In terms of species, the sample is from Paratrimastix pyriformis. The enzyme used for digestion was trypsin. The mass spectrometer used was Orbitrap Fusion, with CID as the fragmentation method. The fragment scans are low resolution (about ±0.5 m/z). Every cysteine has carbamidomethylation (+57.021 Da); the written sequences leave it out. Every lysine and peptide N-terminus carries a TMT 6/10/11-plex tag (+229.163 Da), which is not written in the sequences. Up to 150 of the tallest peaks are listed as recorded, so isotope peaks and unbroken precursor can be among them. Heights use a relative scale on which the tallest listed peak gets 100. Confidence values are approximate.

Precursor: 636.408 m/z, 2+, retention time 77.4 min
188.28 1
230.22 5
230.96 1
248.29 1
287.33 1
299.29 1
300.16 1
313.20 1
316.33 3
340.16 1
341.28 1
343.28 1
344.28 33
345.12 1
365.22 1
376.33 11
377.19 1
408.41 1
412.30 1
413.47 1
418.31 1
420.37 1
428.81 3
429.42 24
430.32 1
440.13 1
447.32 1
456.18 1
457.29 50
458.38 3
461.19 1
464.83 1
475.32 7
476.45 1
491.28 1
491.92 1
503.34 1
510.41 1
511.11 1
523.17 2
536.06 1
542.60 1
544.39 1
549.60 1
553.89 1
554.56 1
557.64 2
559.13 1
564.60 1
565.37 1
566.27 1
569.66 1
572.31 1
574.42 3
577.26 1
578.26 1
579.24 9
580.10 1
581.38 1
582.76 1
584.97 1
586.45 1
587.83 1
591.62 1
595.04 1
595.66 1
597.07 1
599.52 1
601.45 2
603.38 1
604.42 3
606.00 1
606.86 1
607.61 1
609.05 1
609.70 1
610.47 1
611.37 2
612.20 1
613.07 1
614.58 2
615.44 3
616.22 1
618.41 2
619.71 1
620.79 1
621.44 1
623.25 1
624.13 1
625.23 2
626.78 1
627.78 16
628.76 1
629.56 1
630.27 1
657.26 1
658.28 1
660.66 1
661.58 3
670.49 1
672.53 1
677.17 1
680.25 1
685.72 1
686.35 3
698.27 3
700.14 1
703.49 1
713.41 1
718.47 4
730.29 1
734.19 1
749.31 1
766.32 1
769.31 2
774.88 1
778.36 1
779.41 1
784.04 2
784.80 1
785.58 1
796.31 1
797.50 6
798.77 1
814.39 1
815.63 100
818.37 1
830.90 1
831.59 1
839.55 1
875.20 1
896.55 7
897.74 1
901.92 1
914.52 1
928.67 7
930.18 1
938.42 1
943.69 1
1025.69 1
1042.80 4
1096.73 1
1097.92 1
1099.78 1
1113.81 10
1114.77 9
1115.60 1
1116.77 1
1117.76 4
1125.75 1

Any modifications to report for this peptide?
No, none to report.

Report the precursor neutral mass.
Neutral mass: 1270.801 Da; formula: (m/z − 1.00728) × 2.

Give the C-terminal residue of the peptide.
K = lysine.

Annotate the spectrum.
- y1, 376.33
- y2, 475.32
- y3, 574.42
- y4, 661.58
- y5, 718.47
- y6, 815.63
- y7, 928.67
- b1, 344.28
- b2, 457.29
- b5, 698.27
- b7, 896.55
- a1, 316.33
- a2, 429.42
- y1 13C, 377.19
- y2 13C, 476.45
- b7 13C, 897.74

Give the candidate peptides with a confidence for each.
NIPGSVVK
Match probability: 0.99

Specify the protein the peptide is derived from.
Uncharacterized protein (PAPYR_310, A0ABQ8UVD8), residues 129 to 136.

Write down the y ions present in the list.
y1, y2, y3, y4, y5, y6 and y7.

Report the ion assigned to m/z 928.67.
The peak at m/z 928.67 comes from y7, that is, the last 7 residues (IPGSVVK), charge 1+.

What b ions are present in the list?
b1, b2, b5 and b7.